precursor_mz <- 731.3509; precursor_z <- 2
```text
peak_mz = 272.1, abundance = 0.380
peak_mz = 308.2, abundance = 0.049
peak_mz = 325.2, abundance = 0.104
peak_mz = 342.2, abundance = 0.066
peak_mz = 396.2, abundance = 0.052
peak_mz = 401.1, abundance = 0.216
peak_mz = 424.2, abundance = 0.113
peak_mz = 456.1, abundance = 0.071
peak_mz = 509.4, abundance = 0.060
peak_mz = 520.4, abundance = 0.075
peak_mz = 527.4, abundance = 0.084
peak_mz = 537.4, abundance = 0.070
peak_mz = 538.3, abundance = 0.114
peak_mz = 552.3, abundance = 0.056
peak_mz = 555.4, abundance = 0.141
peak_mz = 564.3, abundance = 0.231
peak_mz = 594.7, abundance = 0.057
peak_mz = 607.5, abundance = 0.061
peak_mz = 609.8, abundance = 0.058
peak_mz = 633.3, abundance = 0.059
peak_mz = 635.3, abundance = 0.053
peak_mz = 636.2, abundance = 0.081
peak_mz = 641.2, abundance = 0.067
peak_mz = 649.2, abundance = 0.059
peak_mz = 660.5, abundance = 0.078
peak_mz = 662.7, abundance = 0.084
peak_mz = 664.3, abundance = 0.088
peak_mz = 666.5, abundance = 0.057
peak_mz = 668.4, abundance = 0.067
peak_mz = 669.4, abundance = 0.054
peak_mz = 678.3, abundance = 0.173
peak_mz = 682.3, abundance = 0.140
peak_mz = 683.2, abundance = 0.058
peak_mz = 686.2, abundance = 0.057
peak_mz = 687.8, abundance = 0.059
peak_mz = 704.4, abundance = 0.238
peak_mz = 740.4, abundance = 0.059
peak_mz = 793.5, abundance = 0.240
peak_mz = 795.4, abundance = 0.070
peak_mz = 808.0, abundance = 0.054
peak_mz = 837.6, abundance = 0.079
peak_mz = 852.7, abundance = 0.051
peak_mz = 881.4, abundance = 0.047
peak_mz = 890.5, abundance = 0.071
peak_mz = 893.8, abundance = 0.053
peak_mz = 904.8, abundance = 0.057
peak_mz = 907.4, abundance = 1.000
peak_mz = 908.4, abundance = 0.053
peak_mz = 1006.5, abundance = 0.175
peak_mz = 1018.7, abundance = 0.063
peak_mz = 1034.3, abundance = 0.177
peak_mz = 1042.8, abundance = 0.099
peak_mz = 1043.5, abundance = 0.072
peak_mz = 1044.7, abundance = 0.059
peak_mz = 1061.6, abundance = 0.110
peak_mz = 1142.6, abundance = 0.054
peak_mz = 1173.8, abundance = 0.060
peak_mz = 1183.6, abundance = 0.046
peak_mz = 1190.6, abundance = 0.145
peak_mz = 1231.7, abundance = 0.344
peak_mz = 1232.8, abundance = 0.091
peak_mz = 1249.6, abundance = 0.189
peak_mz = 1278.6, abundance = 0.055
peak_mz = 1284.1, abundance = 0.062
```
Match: VIT[Formyl]NVNDNYEPR
Assignment confidence: 90%
Formula: C62H96N18O23
Calculated mass: 1460.6896 Da
Intensity explained: 56%
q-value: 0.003
Organism: Rattus norvegicus
Measured neutral mass: 1460.687 Da
Peak assignments: 272.1 y2 | 325.2 b3-NH3 | 342.2 b3 | 401.1 y3 | 456.1 b4 | 527.4 a5 | 537.4 b5-H2O | 538.3 b5-NH3 | 555.4 b5 | 564.3 y4 | 660.5 y5-H2O | 678.3 y5 | 682.3 y11^2 | 793.5 y6 | 881.4 b8-NH3 | 890.5 y7-NH3 | 907.4 y7 | 908.4 y7 iso1 | 1006.5 y8 | 1043.5 b9-H2O | 1044.7 b9-H2O iso1 | 1061.6 b9 | 1190.6 b10 | 1249.6 y10

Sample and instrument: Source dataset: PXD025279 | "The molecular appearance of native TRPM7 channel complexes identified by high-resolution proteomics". Proteolytic enzyme: trypsin. Which instrument? LTQ Orbitrap Elite. Fragment masses are of low resolution, good to about 0.5 m/z.